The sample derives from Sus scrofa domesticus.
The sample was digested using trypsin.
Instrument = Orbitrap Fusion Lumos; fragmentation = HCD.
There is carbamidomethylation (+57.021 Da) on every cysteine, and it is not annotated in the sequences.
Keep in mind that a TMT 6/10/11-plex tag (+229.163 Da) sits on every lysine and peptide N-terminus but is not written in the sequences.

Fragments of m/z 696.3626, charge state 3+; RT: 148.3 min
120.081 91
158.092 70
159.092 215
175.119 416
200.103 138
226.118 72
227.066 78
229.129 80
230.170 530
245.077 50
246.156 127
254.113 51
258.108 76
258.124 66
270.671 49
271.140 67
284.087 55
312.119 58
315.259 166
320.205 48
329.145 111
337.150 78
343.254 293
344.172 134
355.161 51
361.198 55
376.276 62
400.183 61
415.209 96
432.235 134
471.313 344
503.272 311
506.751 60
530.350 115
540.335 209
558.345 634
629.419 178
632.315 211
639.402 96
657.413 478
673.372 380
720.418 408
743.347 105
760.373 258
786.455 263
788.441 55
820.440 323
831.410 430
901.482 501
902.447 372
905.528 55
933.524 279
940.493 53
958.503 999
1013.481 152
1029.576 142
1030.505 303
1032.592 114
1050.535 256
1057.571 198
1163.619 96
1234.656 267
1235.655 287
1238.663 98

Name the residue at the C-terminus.
That is arginine (R).

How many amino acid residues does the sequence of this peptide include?
Residues: 17.

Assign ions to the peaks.
175.119: y1, 246.156: y2, 432.235: y3, 503.272: y4, 632.315: y5, 760.373: y6, 831.410: y7, 902.447: y8, 1030.505: y9, 343.254: b1, 471.313: b2, 558.345: b3, 657.413: b4, 786.455: b5, 901.482: b6, 958.503: b7, 1057.571: b8, 158.092: y1-NH3, 229.129: y2-NH3, 415.209: y3-NH3, 743.347: y6-NH3, 1013.481: y9-NH3, 506.751: y9-H2O 2+, 540.335: b3-H2O, 639.402: b4-H2O, 940.493: b7-H2O, 1238.663: b10-H2O, 315.259: a1, 530.350: a3, 629.419: a4, 1029.576: a8, 200.103: QA internal, 227.066: ED-H2O internal, 245.077: ED internal, 258.108: QE internal, 258.124: AW internal, 271.140: QAA internal, 329.145: AQE internal, 400.183: DGVQ internal, 159.092: Imm-W, 230.170: whole tag

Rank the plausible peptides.
LQSVEDGVQAAQEAWAR
Certainty: firm, 99%

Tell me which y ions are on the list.
y1, y2, y3, y4, y5, y6, y7, y8 and y9.

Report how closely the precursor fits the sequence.
Theory gives m/z 696.3622; the error is then +0.6 ppm.

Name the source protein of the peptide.
Cytoskeleton-associated protein 4 (A0A480YZR2), residues 404 to 420; number of other genes with the same peptide: 2.

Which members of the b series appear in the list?
b1, b2, b3, b4, b5, b6, b7 and b8.